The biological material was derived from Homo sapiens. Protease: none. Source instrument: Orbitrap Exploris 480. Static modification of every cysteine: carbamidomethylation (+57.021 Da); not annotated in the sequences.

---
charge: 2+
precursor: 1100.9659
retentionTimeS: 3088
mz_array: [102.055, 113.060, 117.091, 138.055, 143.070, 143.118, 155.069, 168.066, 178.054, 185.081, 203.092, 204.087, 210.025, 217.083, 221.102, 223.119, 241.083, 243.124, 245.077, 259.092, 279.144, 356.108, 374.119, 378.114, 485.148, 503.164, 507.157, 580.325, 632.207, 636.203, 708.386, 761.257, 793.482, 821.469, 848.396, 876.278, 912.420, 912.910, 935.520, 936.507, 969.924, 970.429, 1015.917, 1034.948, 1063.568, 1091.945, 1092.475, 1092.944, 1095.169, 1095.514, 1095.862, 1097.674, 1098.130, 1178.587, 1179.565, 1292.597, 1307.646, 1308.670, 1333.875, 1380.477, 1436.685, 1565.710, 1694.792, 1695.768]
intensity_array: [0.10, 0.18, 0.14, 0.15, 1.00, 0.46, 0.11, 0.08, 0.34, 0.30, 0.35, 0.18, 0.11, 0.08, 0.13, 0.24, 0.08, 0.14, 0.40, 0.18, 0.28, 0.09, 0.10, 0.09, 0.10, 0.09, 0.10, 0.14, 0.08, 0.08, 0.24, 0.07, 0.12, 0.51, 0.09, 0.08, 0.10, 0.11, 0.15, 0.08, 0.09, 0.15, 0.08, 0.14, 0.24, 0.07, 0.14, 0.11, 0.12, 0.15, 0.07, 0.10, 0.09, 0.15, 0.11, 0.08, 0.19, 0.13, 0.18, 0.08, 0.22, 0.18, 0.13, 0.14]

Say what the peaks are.
102.055 -> Imm-E; 245.077 -> y2-18; 356.108 -> DEE-18 internal; 374.119 -> DEE internal; 378.114 -> y3; 503.164 -> DEEE internal; 507.157 -> y4; 580.325 -> b4; 636.203 -> y5; 708.386 -> b5; 821.469 -> b6; 876.278 -> y7-18; 912.420 -> b14^2; 935.520 -> b7; 969.924 -> b15^2; 970.429 -> b15^2 iso1; 1063.568 -> b8; 1091.945 -> p-18^2; 1178.587 -> b9; 1307.646 -> b10; 1380.477 -> y11; 1436.685 -> b11; 1565.710 -> b12; 1694.792 -> b13

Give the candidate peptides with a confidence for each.
LRYFQINQDEEEEEDED
Estimated probability: 0.99

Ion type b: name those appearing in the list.
b4, b5, b6, b7, b8, b9, b10, b11, b12, b13, b14 and b15.

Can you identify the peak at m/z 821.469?
Peak m/z 821.469 -> b6: the first 6 residues (LRYFQI), charge 1+.

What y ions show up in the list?
y3, y4, y5 and y11.

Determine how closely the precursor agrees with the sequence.
We calculate m/z 1100.9613, so the error is +4.2 ppm.